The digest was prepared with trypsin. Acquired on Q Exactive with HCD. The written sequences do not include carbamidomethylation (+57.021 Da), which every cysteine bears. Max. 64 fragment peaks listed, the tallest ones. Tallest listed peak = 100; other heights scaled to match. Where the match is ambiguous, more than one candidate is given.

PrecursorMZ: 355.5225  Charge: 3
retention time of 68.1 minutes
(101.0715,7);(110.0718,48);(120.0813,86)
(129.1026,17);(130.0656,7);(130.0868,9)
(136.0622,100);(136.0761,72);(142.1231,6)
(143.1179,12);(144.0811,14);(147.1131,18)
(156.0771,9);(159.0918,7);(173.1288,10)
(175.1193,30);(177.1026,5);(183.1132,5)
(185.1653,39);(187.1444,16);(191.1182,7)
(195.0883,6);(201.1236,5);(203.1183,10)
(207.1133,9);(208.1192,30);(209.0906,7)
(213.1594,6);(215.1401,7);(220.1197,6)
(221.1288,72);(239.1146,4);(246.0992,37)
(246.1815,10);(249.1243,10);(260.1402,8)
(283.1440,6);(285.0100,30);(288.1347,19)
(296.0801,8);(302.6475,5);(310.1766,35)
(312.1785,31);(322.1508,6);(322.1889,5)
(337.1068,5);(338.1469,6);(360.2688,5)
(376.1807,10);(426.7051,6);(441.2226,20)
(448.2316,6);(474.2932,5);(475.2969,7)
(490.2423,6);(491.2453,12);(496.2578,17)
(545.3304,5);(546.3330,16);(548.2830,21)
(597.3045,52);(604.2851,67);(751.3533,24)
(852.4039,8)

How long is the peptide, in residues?
Length: 8 residues.

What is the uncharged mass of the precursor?
In daltons, 1063.546, from (m/z − 1.00728) × 3.

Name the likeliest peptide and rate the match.
1) LVTFYEHR, high

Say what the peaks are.
110.0718 (immonium H) | 120.0813 (immonium F) | 136.0761 (immonium Y) | 175.1193 (y1) | 185.1653 (a2) | 213.1594 (b2) | 302.6475 (y4^2+) | 312.1785 (y2) | 376.1807 (y5^2+) | 426.7051 (y6^2+) | 441.2226 (y3) | 604.2851 (y4) | 751.3533 (y5) | 852.4039 (y6)

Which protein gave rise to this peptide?
Ketimine reductase mu-crystallin (CRYM, A0A8V0Z6Q8, Gallus gallus), residues 77 to 84.

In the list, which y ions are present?
y1, y2, y3, y4, y5 and y6.